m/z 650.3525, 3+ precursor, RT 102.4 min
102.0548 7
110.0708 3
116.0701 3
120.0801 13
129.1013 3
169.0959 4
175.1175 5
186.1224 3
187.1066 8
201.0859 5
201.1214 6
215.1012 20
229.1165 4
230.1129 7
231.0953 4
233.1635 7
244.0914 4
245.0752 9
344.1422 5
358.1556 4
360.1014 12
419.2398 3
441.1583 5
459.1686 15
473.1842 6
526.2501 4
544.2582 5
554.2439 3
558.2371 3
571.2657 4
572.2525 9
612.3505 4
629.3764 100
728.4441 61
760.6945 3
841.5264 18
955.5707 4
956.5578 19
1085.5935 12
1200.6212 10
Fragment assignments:
- immonium F, 120.0801
- y2-NH3, 187.1066
- a2, 233.1635
- immonium E, 102.0548
- y1-H2O, 129.1013
- immonium H, 110.0708
- y2-H2O, 186.1224
Putative IDs:
  FLSQPFHVAEVFTGIAGK selected as M+1 (40%)
  none of these (60%)
Measured neutral mass: 1948.036 Da (M+1 peak)

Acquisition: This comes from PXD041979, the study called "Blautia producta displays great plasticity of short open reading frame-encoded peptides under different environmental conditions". This one is from Blautia producta ATCC 27340 = DSM 2950. Conditions of this sample: strain: DSM 2950; genome: CP039126; material: cells; time: exponential phase; medium: YCFA; extract: low-molecular-weight fraction, basic depletion (ACN/TEAB). enzyme=trypsin. Fragmentation: HCD.